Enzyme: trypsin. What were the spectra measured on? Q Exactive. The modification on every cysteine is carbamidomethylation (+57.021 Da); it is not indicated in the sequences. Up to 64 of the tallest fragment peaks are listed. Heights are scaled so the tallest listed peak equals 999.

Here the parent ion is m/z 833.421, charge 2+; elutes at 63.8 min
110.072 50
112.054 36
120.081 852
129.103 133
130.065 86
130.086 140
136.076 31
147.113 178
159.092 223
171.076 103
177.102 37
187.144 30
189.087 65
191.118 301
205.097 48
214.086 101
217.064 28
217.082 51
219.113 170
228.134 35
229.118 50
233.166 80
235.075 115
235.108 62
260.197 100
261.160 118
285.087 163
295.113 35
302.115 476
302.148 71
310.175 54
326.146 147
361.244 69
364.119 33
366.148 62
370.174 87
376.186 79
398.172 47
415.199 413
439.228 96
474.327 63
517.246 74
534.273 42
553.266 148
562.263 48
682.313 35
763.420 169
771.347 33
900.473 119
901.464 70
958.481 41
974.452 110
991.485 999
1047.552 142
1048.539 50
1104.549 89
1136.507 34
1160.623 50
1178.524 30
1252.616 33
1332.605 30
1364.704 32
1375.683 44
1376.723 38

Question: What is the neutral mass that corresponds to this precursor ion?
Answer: 1664.827 Da, i.e. (m/z − 1.00728) × 2.

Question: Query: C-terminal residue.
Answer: The residue is lysine (K).

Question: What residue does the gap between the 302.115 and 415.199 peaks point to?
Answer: The two peaks differ by 113.084; this matches leucine or isoleucine (L/I), residue mass 113.084.

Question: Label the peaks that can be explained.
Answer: {"y1": 147.113, "y2": 310.175, "y4": 553.266, "y8": 991.485, "y9": 1104.549, "y11": 1364.704, "b2": 302.115, "b3": 415.199, "b4": 562.263, "y1-18": 129.103, "y1-17": 130.086, "y8-17": 974.452, "a4": 534.273, "internal-NI": 228.134, "internal-DL": 229.118, "internal-LF-28": 233.166, "internal-LF": 261.160, "internal-PNN": 326.146, "internal-DLF": 376.186, "internal-IPNN": 439.228, "internal-PNNINE": 682.313, "immonium F": 120.081, "immonium Y": 136.076, "immonium W": 159.092}

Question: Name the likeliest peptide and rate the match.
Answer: WDLFIPNNINEYK
How sure: 0.99